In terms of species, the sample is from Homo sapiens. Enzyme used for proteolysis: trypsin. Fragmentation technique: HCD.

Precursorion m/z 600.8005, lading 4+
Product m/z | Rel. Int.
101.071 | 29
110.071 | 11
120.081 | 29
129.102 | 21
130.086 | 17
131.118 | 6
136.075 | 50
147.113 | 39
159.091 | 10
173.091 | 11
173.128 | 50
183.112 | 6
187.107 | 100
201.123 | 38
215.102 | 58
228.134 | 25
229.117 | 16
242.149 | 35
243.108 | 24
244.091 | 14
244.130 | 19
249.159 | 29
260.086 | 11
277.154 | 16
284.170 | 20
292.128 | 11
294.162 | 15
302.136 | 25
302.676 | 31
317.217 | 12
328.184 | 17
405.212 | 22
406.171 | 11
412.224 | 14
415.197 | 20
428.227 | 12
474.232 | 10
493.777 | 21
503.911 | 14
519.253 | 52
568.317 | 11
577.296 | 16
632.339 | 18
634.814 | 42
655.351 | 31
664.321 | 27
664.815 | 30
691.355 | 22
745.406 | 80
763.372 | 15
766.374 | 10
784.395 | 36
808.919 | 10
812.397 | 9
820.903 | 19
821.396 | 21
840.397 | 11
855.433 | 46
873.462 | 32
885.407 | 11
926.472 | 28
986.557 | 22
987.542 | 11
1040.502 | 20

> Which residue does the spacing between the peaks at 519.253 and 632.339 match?
A difference of 113.086 is observed; it matches leucine or isoleucine (L/I), residue mass 113.084.

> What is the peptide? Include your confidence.
IYQNIQDGSLDLNAAESGVQHK
Est. probability: 99%

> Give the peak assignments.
{"immonium Q": 101.071, "immonium H": 110.071, "y1-H2O": 129.102, "y1-NH3": 130.086, "immonium Y": 136.075, "y1": 147.113, "internal-SL-CO": 173.128, "internal-SL-H2O": 183.112, "internal-SL": 201.123, "internal-NI": 228.134, "internal-LD": 229.117, "internal-IQ": 242.149, "internal-QN": 243.108, "internal-QD": 244.091, "internal-SGV": 244.130, "a2": 249.159, "internal-DGS": 260.086, "b2": 277.154, "y2": 284.170, "internal-YQ": 292.128, "y6++": 328.184, "b3": 405.212, "internal-YQN": 406.171, "y3": 412.224, "y8++": 428.227, "b4": 519.253, "y5": 568.317, "y11++": 577.296, "b5": 632.339, "y12++": 634.814, "y6": 655.351, "y13++": 691.355, "y15++": 763.372, "y7-H2O": 766.374, "y7": 784.395, "y16-NH3++": 812.397, "y16++": 820.903, "y8": 855.433, "y9": 926.472, "y10": 1040.502}

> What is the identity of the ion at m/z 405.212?
At m/z 405.212: b3, corresponding to the first 3 residues (IYQ), charge 1+.